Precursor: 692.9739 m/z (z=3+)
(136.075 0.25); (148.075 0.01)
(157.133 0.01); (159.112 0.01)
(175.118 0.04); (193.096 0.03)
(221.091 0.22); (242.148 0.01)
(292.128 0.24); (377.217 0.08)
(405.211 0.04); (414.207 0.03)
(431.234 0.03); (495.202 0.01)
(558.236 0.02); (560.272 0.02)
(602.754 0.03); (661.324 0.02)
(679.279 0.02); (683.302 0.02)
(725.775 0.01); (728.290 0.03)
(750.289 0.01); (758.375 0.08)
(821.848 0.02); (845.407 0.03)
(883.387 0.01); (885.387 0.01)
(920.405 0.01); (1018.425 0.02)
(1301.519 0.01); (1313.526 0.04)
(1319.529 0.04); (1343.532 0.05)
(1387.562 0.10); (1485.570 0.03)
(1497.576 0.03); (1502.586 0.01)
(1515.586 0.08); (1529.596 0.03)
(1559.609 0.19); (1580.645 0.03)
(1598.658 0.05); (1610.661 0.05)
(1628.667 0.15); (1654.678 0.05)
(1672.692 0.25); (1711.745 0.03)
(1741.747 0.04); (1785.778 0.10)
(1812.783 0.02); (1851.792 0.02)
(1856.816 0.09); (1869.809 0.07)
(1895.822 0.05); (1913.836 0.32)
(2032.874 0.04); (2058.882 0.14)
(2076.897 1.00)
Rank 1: YGAIIGDFNGWSPTENAAR, carrying a calcium ion in place of two protons (+37.947 Da) at an undetermined site
Posterior probability: 0.90
What each peak is:
immonium Y	136.075
y1	175.118
a2	193.096
b2	221.091
int(GAI)	242.148
b3	292.128
a4	377.217
b4	405.211
y4-NH3	414.207
y4	431.234
y5	560.272
y6	661.324
b7	728.290
y7	758.375
y8	845.407
y17-NH3(2+)	920.405
b12-H2O	1301.519
b12	1319.529
y13-NH3	1485.570
y13	1502.586
y14	1559.609
b15-H2O	1628.667
y15-H2O	1654.678
y15	1672.692
y16	1785.778
y17	1856.816
y18-H2O	1895.822
y18	1913.836
parent	2076.897

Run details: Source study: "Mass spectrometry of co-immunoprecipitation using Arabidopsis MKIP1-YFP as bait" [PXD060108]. This sample is of Arabidopsis thaliana origin. The sample: strain: Col-0; extract: anti-YFP co-immunoprecipitate. enzyme=trypsin. Instrument used: Q Exactive. Note that fragments of known charge are reported as if singly charged.